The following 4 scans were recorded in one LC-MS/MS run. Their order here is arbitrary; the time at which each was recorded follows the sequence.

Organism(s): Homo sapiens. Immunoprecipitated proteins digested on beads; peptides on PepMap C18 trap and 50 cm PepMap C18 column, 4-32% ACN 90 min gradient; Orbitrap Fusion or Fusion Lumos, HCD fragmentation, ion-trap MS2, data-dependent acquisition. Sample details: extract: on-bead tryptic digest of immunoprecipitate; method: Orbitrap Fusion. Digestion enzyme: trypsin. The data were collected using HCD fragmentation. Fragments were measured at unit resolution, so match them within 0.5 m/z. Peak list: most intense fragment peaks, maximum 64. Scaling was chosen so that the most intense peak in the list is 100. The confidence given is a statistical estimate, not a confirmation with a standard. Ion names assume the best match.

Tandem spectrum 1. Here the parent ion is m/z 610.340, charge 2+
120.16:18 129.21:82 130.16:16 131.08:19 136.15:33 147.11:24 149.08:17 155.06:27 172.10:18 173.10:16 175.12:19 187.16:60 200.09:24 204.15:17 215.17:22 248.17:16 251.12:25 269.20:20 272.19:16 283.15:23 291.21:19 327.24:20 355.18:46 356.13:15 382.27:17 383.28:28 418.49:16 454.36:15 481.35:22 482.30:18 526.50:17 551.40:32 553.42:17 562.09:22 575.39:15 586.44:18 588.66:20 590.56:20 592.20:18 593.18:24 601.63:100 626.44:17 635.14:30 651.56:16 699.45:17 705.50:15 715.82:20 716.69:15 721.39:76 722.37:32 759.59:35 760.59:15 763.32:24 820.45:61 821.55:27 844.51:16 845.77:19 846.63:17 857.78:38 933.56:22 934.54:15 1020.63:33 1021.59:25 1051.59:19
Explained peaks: 147.11 = y1 +K, 204.15 = y2 +G, 291.21 = y3 +S, 454.36 = y4 +Y, 551.40 = y5 +P, 721.39 = y7 +IG, 820.45 = y8 +V, 933.56 = y9 +I, 1020.63 = y10 +S, 200.09 = b2 +QA, 187.16 = y2-NH3, 269.20 = b3-H2O, 382.27 = b4-H2O, 383.28 = b4-NH3, 481.35 = b5-H2O, 172.10 = a2, 601.63 = prec-H2O++, 136.15 = imm. Y, 722.37 = y7 isotope, 821.55 = y8 isotope, 934.54 = y9 isotope, 1021.59 = y10 isotope
Proposed sequence: QASIVIGPYSGK
Confidence in the match: 0.99
Recorded at 42.3 min

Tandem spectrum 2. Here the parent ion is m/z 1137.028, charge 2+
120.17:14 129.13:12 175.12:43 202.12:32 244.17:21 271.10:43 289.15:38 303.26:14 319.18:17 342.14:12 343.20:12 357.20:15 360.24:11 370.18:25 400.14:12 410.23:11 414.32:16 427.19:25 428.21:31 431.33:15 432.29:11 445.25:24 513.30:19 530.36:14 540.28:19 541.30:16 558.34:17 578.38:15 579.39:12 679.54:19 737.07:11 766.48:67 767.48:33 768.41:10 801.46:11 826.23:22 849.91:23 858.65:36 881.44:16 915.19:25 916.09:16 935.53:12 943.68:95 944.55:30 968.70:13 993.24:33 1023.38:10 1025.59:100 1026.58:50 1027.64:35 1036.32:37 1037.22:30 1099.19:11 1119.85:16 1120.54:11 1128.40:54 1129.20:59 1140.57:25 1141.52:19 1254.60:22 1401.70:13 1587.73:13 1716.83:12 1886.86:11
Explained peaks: 175.12 = y1 +R, 303.26 = y2 +K, 431.33 = y3 +Q, 578.38 = y4 +F, 679.54 = y5 +T, 766.48 = y6 +S, 881.44 = y7 +D, 968.70 = y8 +S, 1025.59 = y9 +G, 1140.57 = y10 +D, 1254.60 = y11 +N, 1401.70 = y12 +F, 737.07 = y13++ +A, 1587.73 = y14 +D, 858.65 = y15++ +Q, 915.19 = y16++ +I, 943.68 = y17++ +G, 993.24 = y18++ +V, 1036.32 = y19++ +S, 202.12 = b2 +SN, 289.15 = b3 +S, 445.25 = b5 +VG, 558.34 = b6 +I, 801.46 = b8 +QD, 414.32 = y3-NH3, 271.10 = b3-H2O, 370.18 = b4-H2O, 427.19 = b5-H2O, 428.21 = b5-NH3, 540.28 = b6-H2O, 360.24 = a4, 530.36 = a6, 1128.40 = prec-H2O++, 120.17 = imm. F, 767.48 = y6 isotope, 1026.58 = y9 isotope, 1141.52 = y10 isotope
Proposed sequence: SNSVGIQDAFNDGSDSTFQKR
Confidence in the match: 0.99
Recorded at 44.7 min

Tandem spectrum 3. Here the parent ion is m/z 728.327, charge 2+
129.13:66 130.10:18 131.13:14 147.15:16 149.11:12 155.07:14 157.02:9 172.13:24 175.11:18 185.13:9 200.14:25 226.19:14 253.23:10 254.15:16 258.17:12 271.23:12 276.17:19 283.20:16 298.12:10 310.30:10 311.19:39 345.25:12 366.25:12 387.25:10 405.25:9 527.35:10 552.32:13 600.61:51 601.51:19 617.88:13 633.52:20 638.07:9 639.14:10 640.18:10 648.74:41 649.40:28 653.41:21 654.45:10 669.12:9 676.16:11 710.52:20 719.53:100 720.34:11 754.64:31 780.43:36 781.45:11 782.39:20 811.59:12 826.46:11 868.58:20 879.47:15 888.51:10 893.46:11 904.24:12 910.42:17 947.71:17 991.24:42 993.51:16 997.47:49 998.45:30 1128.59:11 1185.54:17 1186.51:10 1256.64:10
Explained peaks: 147.15 = y1 +K, 276.17 = y2 +E, 405.25 = y3 +E, 552.32 = y4 +F, 653.41 = y5 +T, 782.39 = y6 +E, 910.42 = y7 +Q, 997.47 = y8 +S, 1128.59 = y9 +M, 1185.54 = y10 +G, 1256.64 = y11 +A, 200.14 = b2 +QA, 271.23 = b3 +A, 129.13 = y1-H2O, 258.17 = y2-H2O, 387.25 = y3-H2O, 893.46 = y7-NH3, 253.23 = b3-H2O, 254.15 = b3-NH3, 311.19 = b4-NH3, 172.13 = a2, 719.53 = prec-H2O++, 654.45 = y5 isotope, 998.45 = y8 isotope, 1186.51 = y10 isotope
Proposed sequence: QAAGMSQETFEEK
Confidence in the match: 0.99
Recorded at 30.0 min

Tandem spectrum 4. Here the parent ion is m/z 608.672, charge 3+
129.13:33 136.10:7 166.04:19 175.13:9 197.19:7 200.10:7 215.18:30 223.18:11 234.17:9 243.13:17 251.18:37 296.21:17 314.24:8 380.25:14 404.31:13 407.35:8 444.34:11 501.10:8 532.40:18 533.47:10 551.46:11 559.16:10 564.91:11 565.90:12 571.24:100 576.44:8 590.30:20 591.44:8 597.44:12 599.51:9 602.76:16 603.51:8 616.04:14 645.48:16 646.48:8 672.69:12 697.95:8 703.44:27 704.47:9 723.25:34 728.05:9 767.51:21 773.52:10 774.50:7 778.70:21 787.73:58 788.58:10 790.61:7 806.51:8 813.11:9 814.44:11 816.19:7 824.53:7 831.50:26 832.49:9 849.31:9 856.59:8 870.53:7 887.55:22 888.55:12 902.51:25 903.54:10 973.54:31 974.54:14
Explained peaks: 175.13 = y1 +R, 404.31 = y3 +TQ, 532.40 = y4 +K, 645.48 = y5 +L, 773.52 = y6 +Q, 887.55 = y7 +N, 444.34 = y7++, 501.10 = y8++ +I, 551.46 = y9++ +T, 616.04 = y10++ +E, 672.69 = y11++ +I, 723.25 = y12++ +T, 787.73 = y13++ +E, 571.24 = y14+++ +H, 251.18 = b2 +IH, 380.25 = b3 +E, 824.53 = b7, 590.30 = b10++ +INQ, 870.53 = y7-NH3, 576.44 = b5-H2O, 223.18 = a2, 602.76 = prec-H2O+++, 646.48 = y5 isotope, 888.55 = y7 isotope
Proposed sequence: IHETIETINQLKTQR
Confidence in the match: 0.99
Recorded at 31.4 min